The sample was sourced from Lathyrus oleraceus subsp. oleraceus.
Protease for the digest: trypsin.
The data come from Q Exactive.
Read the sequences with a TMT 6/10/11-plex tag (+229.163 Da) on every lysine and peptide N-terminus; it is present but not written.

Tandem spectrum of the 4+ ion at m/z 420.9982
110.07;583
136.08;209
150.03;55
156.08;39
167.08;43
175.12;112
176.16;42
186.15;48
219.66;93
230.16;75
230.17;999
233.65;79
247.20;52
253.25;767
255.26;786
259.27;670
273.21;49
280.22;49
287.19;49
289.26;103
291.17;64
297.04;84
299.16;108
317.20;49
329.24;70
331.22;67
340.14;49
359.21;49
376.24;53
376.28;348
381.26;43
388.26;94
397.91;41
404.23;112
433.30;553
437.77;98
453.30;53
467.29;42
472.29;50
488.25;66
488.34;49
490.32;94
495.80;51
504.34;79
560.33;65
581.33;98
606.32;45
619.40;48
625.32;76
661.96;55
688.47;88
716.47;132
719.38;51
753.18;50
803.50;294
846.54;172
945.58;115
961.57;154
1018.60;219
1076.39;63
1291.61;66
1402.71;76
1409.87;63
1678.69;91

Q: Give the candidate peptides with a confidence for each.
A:
  KESASGETGK, very high

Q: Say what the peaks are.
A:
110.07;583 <?>
136.08;209 <?>
150.03;55 <?>
156.08;39 <?>
167.08;43 <?>
175.12;112 <?>
176.16;42 <?>
186.15;48 <?>
219.66;93 <?>
230.16;75 <?>
230.17;999 <whole tag>
233.65;79 <?>
247.20;52 <?>
253.25;767 <?>
255.26;786 <?>
259.27;670 <?>
273.21;49 <?>
280.22;49 <?>
287.19;49 <?>
289.26;103 <?>
291.17;64 <?>
297.04;84 <?>
299.16;108 <?>
317.20;49 <?>
329.24;70 <?>
331.22;67 <?>
340.14;49 <?>
359.21;49 <?>
376.24;53 <?>
376.28;348 <y1+>
381.26;43 <?>
388.26;94 <?>
397.91;41 <?>
404.23;112 <?>
433.30;553 <y2+>
437.77;98 <b4++>
453.30;53 <?>
467.29;42 <?>
472.29;50 <b5-H2O++>
488.25;66 <?>
488.34;49 <?>
490.32;94 <?>
495.80;51 <?>
504.34;79 <?>
560.33;65 <?>
581.33;98 <?>
606.32;45 <?>
619.40;48 <?>
625.32;76 <?>
661.96;55 <?>
688.47;88 <a2+>
716.47;132 <b2+>
719.38;51 <?>
753.18;50 <?>
803.50;294 <b3+>
846.54;172 <?>
945.58;115 <?>
961.57;154 <b5+>
1018.60;219 <b6+>
1076.39;63 <?>
1291.61;66 <?>
1402.71;76 <?>
1409.87;63 <?>
1678.69;91 <?>

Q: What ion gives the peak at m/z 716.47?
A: The ion observed at m/z 716.47 is b2+. It represents the first 2 residues (KE), charge 1+.

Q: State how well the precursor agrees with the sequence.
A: Error in ppm: -1.5 (calculated m/z 420.9988).